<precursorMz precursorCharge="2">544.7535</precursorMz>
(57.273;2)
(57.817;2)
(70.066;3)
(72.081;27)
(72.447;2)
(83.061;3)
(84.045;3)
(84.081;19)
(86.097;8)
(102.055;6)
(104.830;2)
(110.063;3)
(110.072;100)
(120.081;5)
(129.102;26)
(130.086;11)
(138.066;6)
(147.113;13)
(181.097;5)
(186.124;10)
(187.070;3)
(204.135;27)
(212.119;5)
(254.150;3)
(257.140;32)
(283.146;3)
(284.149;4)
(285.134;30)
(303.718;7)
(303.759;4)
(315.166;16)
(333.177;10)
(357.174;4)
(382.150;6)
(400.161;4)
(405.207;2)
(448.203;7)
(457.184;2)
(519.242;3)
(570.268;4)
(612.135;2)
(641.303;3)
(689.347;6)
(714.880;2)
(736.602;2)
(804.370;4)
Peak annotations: 84.045 -> imm E-H2O | 84.081 -> imm K-NH3 | 86.097 -> imm L/I | 102.055 -> imm E | 110.072 -> imm H | 120.081 -> imm F | 129.102 -> y1-H2O | 130.086 -> y1-NH3 | 147.113 -> y1 | 186.124 -> y2-H2O | 187.070 -> internal AD | 204.135 -> y2 | 257.140 -> a2 | 285.134 -> b2 | 315.166 -> y3-H2O | 333.177 -> y3 | 382.150 -> b3-H2O | 400.161 -> b3 | 448.203 -> y4 | 457.184 -> b4 | 519.242 -> y5 | 570.268 -> b5 | 641.303 -> b6 | 689.347 -> y7 | 804.370 -> y8
Putative peptide: HFDGLADEGK [99%]
Mass error: -0.9 ppm; Intensity explained: 79%; Bonds covered: 8 of 9; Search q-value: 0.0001; Neutral mass: 1087.492 Da; Stretches of unproven order: H1-F2

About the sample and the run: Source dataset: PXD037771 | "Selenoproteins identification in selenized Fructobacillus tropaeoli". Organism(s): Fructobacillus tropaeoli. Conditions of this sample: strain: CRL 2034; material: cell-free extract; medium: MRSf; time: 24 h growth; extract: size-exclusion chromatography selenium peak fraction, trypsin digest. The protein sample was treated with trypsin for digestion. The mass spectrometer used was Q Exactive HF, with HCD as the fragmentation method.